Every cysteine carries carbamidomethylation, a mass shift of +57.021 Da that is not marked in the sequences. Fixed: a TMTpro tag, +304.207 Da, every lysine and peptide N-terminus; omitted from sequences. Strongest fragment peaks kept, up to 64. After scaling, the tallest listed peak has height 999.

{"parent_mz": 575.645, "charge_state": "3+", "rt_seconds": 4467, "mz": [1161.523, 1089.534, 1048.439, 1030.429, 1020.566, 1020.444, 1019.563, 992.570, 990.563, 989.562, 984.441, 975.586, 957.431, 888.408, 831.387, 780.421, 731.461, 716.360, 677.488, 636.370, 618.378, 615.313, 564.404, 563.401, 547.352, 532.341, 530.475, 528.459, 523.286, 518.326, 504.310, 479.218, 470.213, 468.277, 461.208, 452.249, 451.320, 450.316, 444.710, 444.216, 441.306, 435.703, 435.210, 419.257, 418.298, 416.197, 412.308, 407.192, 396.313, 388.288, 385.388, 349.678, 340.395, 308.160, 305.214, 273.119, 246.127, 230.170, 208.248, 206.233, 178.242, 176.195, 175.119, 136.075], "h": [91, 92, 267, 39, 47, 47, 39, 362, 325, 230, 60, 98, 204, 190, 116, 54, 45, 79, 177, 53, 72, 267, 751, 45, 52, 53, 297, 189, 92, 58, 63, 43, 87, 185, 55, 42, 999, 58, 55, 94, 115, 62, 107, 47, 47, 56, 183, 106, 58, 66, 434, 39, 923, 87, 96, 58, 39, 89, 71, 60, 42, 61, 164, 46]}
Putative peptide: YM[+15.9949]TDGCLLK
Match confidence: 99%
Mods: oxidation on M2
Chemical formula: C63[13C]14H127N13[15N]4O22S2
Calculated mass: 1723.9134 Da
Bonds covered: 8 of 8
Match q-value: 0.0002
Taxon: Homo sapiens
Neutral mass: 1723.913 Da
Ion assignments:
* 136.075 = immonium Y
* 305.214 = tag ion
* 451.320 = y1
* 468.277 = b1
* 564.404 = y2
* 615.313 = b2
* 677.488 = y3
* 716.360 = b3
* 831.387 = b4
* 888.408 = b5
* 984.441 = b6-64
* 1020.444 = a6
* 1030.429 = b6-18
* 1048.439 = b6
* 1161.523 = b7

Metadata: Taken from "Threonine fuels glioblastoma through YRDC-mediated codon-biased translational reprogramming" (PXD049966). Sample species: Homo sapiens. Sample details: strain: GSC456; material: glioblastoma stem cells; health: glioblastoma; fraction: 04. Cleaved with trypsin. MS2 spectra: HCD, acquired on Orbitrap Fusion Lumos.